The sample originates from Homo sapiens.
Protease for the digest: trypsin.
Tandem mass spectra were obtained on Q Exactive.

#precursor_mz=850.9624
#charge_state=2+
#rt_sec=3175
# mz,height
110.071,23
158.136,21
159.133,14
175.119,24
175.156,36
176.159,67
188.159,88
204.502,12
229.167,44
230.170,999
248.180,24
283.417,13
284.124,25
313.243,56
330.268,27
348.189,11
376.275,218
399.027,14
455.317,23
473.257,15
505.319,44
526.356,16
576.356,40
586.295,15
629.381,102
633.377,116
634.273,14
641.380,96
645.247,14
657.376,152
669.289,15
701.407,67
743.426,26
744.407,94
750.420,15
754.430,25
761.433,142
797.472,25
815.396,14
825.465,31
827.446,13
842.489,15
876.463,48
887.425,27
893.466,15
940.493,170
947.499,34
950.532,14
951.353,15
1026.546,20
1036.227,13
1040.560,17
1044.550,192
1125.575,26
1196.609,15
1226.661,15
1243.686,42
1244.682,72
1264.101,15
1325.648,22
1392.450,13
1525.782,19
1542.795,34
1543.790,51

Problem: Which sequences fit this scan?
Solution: [Acetyl]-AADK[TMT6plex]PADQGAEK[TMT6plex] - 99%

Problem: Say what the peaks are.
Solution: 230.17 -> tag ion; 284.12 -> internal-PAD; 376.28 -> y1+; 455.32 -> internal-K[TMT6plex]P; 505.32 -> y2+; 526.36 -> internal-K[TMT6plex]PA; 576.36 -> y3+; 629.38 -> a4+; 633.38 -> y4+; 641.38 -> internal-ADK[TMT6plex]P; 657.38 -> b4+; 701.41 -> y9++; 743.43 -> y5-H2O+; 744.41 -> y5-NH3+; 754.43 -> b5+; 761.43 -> y5+; 797.47 -> a6+; 825.47 -> b6+; 876.46 -> y6+; 940.49 -> b7+; 947.50 -> y7+; 1026.55 -> y8-H2O+; 1044.55 -> y8+; 1125.58 -> b9+; 1196.61 -> b10+; 1325.65 -> b11+

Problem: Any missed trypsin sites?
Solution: No, none.

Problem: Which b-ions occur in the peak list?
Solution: b4, b5, b6, b7, b9, b10 and b11.

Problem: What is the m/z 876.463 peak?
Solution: The ion at m/z 876.463 is y6+, corresponding to the last 6 residues (DQGAEK), charge 1+.

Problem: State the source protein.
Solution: CCR4-NOT transcription complex subunit 10 (CNOT10, Q9H9A5), residues 2 to 13.